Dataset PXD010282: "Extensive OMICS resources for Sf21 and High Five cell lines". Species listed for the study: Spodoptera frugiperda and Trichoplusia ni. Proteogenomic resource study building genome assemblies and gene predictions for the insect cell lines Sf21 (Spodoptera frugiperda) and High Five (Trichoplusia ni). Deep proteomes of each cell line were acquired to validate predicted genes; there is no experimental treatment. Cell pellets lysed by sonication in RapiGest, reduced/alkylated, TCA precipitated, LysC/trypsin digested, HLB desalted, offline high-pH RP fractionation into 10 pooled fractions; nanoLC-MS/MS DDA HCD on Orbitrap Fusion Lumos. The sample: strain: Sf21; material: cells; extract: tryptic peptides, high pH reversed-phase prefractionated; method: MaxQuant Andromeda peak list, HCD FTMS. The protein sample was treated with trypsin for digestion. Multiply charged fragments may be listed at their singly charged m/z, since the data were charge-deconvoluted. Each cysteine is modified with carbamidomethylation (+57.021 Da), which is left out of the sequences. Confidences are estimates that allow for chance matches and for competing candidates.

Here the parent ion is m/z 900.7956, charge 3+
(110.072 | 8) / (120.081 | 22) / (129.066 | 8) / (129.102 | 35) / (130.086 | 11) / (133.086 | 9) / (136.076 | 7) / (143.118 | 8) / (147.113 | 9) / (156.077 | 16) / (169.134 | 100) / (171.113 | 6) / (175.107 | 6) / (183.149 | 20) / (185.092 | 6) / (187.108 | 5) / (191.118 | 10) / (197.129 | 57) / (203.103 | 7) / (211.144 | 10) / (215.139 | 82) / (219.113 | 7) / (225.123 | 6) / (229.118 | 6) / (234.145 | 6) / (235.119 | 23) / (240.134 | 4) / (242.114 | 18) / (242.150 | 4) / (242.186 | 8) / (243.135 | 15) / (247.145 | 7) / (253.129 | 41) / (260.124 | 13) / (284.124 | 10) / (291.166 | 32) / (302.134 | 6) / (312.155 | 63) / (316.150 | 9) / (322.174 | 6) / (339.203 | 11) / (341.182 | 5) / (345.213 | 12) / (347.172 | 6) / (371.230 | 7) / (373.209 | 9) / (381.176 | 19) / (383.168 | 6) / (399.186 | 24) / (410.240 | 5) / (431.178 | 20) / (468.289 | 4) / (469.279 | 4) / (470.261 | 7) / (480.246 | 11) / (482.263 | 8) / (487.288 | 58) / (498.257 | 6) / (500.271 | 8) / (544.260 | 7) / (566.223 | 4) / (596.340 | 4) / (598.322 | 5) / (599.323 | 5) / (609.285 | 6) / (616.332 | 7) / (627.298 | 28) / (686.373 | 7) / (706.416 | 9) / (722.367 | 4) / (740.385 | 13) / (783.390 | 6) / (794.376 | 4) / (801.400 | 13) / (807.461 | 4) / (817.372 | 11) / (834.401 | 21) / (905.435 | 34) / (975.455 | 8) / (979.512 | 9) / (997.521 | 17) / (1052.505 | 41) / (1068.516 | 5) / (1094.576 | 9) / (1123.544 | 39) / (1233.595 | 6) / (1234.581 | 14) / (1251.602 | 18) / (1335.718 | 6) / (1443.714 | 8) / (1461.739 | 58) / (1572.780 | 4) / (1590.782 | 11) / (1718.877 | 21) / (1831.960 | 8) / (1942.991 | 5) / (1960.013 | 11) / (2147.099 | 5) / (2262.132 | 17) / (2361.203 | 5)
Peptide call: EIPVDSVEIKEPIQAFAW(diox)EPVGSK (strong, 90%)
Modifications: dioxidation on W18; Chemical formula: C123H190N28O40; Calculated monoisotopic mass: 2699.3694 Da; Matched intensity: 74%; Bonds covered: 19 of 23; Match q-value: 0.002; Source protein: Eukaryotic translation initiation factor 3 subunit B (LOC118264488, A0A2H1VIP1); Taxon: Spodoptera frugiperda
Annotated peaks:
y1 +K	147.113
y2 +S	234.145
y3 +G	291.166
y5 +PV	487.288
y6 +E	616.332
y7 +W(diox)	834.401
y8 +A	905.435
y9 +F	1052.505
y10 +A	1123.544
y11 +Q	1251.602
y13 +PI	1461.739
y14 +E	1590.782
y15 +K	1718.877
y16 +I	1831.960
y19 +SVE	2147.099
y20 +D	2262.132
y21 +V	2361.203
b2 +EI	243.135
b7	740.385
y1-H2O	129.102
y1-NH3	130.086
y4-NH3	373.209
y4-NH3^2	187.108
y5-H2O	469.279
y5-NH3	470.261
y6-H2O	598.322
y7-NH3	817.372
y11-H2O	1233.595
y11-NH3	1234.581
y14-H2O	1572.780
y17-H2O	1942.991
b2-H2O	225.123
b3-H2O	322.174
b7-H2O	722.367
a2	215.139
internal PV-CO	169.134
internal IP-CO	183.149
internal AF-CO	191.118
internal PV	197.129
internal IP	211.144
internal AF	219.113
internal VE	229.118
internal IQ	242.150
internal IK	242.186
internal VDS-H2O	284.124
internal VDS	302.134
internal PVD	312.155
internal SVE	316.150
internal PIQ	339.203
internal PVGS	341.182
internal QAF	347.172
internal EIK	371.230
internal PVDS	399.186
internal PIQA	410.240
internal DSVE	431.178
internal PVDSV	498.257
internal EIKE	500.271
internal FAW(diox)E	566.223
internal PVDSVE	627.298
F immonium	120.081